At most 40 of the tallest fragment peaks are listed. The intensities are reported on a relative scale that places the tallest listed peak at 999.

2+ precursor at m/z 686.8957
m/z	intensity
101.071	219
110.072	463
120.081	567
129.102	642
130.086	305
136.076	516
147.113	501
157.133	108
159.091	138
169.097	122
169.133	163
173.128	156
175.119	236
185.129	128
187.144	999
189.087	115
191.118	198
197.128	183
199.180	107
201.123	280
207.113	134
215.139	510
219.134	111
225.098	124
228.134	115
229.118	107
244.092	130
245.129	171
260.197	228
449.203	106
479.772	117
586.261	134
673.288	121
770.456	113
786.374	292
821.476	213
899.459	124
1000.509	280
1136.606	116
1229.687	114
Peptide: TILSHGYLDIIK - 99%
Formula: C64H105N15O18 | Calculated monoisotopic mass: 1371.7762 Da | Matched intensity: 60% | Bonds covered: 6 of 11 | Organism: Neurospora crassa | Neutral mass: 1371.777 Da
Explained peaks: {"110.072": "immonium H", "129.102": "y1-H2O+", "130.086": "y1-NH3+", "136.076": "immonium Y", "147.113": "y1+", "173.128": "int LS-CO", "187.144": "a2+", "197.128": "b2-H2O+", "201.123": "int LS", "215.139": "b2+", "225.098": "int SH", "229.118": "int LD", "260.197": "y2+", "449.203": "int GYLD", "479.772": "y8++", "821.476": "y7+", "1000.509": "b9+"}

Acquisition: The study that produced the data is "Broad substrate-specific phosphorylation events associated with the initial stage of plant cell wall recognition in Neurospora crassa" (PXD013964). The analysed material came from Neurospora crassa. Conditions of this sample: strain: FGSC 2489; genotype: wild type; medium: Vogel's salts, pre-grown on 2% sucrose; treatment: glucomannodextrins; dose: 2 mM; time: 2 minute. Digestion protease: trypsin. The instrument was Q Exactive.